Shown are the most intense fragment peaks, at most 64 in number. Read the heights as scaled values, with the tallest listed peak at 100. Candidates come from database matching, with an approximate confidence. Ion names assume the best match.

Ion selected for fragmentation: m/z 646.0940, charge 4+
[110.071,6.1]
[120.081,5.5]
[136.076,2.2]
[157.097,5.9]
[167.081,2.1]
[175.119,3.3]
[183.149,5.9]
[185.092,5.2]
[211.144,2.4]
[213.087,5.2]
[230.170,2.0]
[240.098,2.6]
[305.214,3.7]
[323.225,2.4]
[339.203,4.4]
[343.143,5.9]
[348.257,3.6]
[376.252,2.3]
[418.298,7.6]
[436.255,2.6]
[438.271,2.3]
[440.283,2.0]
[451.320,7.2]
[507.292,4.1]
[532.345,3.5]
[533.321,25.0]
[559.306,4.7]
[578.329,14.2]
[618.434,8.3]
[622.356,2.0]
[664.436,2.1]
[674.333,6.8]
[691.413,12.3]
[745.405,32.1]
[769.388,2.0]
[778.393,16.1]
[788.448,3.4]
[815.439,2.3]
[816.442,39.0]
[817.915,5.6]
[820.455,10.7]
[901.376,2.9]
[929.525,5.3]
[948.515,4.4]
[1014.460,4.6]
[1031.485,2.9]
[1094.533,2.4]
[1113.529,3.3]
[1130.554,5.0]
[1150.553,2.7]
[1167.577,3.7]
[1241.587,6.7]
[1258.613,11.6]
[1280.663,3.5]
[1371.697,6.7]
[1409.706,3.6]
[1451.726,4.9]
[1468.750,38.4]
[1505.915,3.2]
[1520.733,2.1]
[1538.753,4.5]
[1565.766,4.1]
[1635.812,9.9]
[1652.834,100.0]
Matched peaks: 157.097 is internal-PS-CO, 167.081 is internal-PS-H2O, 175.119 is y1, 183.149 is internal-IP-CO, 185.092 is internal-PS, 211.144 is internal-IP, 213.087 is internal-DP, 305.214 is cleaved tag, 339.203 is internal-PIQ, 418.298 is b1, 438.271 is internal-PIQV, 533.321 is b2, 559.306 is y4, 622.356 is internal-PSPIQV, 674.333 is y5, 745.405 is b4, 769.388 is y13-H2O^2+, 778.393 is y13^2+, 788.448 is a5, 816.442 is b5, 817.915 is y14-H2O^2+, 901.376 is y7-NH3, 929.525 is b6, 1014.460 is y8-NH3, 1031.485 is y8, 1113.529 is y9-NH3, 1130.554 is y9, 1241.587 is y10-NH3, 1258.613 is y10, 1371.697 is y11, 1451.726 is y12-NH3, 1468.750 is y12, 1538.753 is y13-NH3, 1635.812 is y14-NH3, 1652.834 is y14
Best hit: [TMTpro]-IDPDAIPSPIQVIEDDRNNR [50%]; or [TMTpro]-LDPDAIPSPIQVIEDDRNNR [50%]
Neutral mass: 2580.347 Da

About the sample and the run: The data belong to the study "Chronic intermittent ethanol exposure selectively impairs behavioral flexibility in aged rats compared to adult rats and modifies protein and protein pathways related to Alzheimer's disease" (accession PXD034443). Biological source: Rattus norvegicus. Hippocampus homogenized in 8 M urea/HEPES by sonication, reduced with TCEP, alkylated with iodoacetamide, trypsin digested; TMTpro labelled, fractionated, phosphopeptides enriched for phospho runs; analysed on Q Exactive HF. The proteins had been digested by trypsin. Instrument used: Q Exactive HF.